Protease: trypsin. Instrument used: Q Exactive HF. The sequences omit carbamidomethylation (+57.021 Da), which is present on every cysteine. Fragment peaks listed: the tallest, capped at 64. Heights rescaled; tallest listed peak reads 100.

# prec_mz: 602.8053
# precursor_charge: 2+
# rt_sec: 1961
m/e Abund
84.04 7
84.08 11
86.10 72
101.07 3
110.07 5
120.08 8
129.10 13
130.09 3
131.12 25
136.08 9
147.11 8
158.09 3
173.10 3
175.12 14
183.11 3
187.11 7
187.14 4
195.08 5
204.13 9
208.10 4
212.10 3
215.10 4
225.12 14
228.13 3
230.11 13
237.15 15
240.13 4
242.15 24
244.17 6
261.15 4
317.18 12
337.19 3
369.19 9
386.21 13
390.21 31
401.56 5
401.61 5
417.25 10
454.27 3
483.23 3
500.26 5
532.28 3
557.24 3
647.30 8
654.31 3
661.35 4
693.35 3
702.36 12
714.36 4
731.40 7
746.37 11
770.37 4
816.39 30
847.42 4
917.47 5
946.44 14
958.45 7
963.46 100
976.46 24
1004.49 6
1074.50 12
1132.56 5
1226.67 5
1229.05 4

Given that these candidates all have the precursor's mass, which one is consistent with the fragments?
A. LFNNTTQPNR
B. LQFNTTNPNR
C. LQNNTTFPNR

B, that is, LQFNTTNPNR. Matched fragment ions of the b and y series: 3 for A, 7 for B and 4 for C.

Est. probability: 99%
Fragment ions:
- y8, 963.46
- immonium L/I, 86.10
- y7, 816.39
- b2, 242.15
- y8-NH3, 946.44
- y1, 175.12
- b2-NH3, 225.12
- y3, 386.21
- y6, 702.36
- y9-NH3, 1074.50
- y3-NH3, 369.19
- immonium F, 120.08
- immonium Q-NH3, 84.04
- y4, 500.26
- int. NP, 212.10
- immonium Q, 101.07
- y1-NH3, 158.09
- y4-NH3, 483.23